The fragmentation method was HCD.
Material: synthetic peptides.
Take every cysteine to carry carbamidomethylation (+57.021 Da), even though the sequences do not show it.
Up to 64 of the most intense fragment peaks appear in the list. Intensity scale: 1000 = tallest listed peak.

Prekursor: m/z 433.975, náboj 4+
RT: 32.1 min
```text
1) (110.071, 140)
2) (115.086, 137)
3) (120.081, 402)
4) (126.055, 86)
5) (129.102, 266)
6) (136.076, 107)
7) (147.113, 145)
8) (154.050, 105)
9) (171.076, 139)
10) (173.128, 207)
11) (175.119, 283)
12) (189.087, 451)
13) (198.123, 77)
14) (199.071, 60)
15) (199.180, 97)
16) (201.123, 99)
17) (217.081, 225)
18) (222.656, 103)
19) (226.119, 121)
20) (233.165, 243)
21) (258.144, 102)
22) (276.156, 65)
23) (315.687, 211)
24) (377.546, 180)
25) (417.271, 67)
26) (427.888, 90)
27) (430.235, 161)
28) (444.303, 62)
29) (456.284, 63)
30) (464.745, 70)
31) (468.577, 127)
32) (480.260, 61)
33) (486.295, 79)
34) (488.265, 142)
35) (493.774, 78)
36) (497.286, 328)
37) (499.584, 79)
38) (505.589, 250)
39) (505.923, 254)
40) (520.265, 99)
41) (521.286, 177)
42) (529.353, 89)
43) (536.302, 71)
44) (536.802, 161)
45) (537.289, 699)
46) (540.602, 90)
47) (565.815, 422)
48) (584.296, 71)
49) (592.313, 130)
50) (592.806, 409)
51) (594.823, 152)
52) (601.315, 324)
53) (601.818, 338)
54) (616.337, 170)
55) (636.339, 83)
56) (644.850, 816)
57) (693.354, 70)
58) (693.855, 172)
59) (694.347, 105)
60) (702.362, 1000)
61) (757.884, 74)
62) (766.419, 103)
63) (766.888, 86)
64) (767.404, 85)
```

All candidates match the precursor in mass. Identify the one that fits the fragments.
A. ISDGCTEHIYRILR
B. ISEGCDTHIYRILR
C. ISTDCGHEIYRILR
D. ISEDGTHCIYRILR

ISEDGTHCIYRILR, labeled D. b and y ions with a match: 6 for A, 8 for B, 6 for C and 14 for D.

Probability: 99%
Peak annotations: 110.071 = Imm-H, 136.076 = Imm-Y, 173.128 = a2+, 175.119 = y1+, 201.123 = b2+, 377.546 = y8+++, 417.271 = y6++, 430.235 = y10+++, 468.577 = y11+++, 497.286 = y7++, 520.265 = b13+++, 540.602 = y13+++, 565.815 = y8++, 616.337 = y9++, 636.339 = y10-NH3++, 644.850 = y10++, 693.354 = y11-H2O++, 693.855 = y11-NH3++, 702.362 = y11++, 757.884 = y12-H2O++, 766.888 = y12++